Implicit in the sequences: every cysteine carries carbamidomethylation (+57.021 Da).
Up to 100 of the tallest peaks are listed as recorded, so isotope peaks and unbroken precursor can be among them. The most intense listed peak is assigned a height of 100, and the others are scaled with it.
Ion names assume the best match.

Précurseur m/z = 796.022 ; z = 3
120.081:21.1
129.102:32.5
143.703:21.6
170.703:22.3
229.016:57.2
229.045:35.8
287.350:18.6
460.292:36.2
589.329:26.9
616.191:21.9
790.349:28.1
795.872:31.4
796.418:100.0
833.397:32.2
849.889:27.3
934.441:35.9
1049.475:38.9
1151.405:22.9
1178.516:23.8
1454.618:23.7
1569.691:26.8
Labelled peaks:
ion	m/z
imm. F	120.081
y4	460.292
y5	589.329
parent-NH3^3	790.349
y7	833.397
y8	934.441
y9	1049.475
y10	1178.516
y12	1454.618
ID: QSTSADVKDFEEDTDEEATLR - fairly high
PTMs: none
Calculated monoisotopic mass: 2385.0456 Da
Bond coverage: 7 of 20
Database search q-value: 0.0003
Protein's organism: Homo sapiens
Order not fixed by the main ion series: Q1-D9, F10-E11, D15-E16, A18-R21

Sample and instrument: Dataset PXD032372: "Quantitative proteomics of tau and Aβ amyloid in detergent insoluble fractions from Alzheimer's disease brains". Organism of origin: Homo sapiens. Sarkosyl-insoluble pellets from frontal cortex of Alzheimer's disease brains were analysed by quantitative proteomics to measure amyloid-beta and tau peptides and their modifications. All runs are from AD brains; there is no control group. Protease used: trypsin. Fragmentation by HCD; spectra measured on Orbitrap Eclipse.